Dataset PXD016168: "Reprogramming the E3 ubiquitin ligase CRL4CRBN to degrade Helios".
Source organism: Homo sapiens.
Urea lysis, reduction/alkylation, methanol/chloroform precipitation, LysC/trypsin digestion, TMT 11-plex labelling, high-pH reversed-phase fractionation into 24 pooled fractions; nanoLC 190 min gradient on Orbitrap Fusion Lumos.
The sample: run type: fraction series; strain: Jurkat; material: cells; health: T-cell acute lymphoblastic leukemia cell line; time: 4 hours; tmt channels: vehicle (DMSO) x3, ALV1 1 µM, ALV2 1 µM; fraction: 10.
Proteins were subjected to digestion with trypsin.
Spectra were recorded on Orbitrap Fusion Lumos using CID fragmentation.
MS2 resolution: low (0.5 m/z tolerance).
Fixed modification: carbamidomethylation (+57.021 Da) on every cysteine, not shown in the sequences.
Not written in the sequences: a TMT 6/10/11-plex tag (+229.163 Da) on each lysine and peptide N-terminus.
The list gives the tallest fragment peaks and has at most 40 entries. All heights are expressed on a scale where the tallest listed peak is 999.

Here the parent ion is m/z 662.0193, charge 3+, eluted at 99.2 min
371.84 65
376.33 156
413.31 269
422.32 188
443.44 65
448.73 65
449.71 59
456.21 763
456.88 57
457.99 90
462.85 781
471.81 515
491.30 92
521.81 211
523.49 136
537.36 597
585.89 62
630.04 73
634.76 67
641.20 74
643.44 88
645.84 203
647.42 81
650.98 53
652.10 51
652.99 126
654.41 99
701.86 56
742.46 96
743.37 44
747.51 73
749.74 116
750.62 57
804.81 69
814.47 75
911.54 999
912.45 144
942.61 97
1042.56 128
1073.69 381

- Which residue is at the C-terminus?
  K, lysine.

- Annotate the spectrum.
  376.33 is y1, 491.30 is y2, 654.41 is y3, 814.47 is y4, 911.54 is y5, 456.21 is y5^2+, 1042.56 is y6, 521.81 is y6^2+, 643.44 is b3, 742.46 is b4, 371.84 is b4^2+, 422.32 is b5^2+, 942.61 is b6, 471.81 is b6^2+, 1073.69 is b7, 537.36 is b7^2+, 585.89 is b8^2+, 747.51 is b10^2+, 804.81 is b11^2+, 462.85 is b6-H2O^2+, 743.37 is b4 13C, 912.45 is y5 13C

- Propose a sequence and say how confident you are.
  IYHVTVMPCYDK
Probability: 0.99

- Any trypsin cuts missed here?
  No missed cleavages.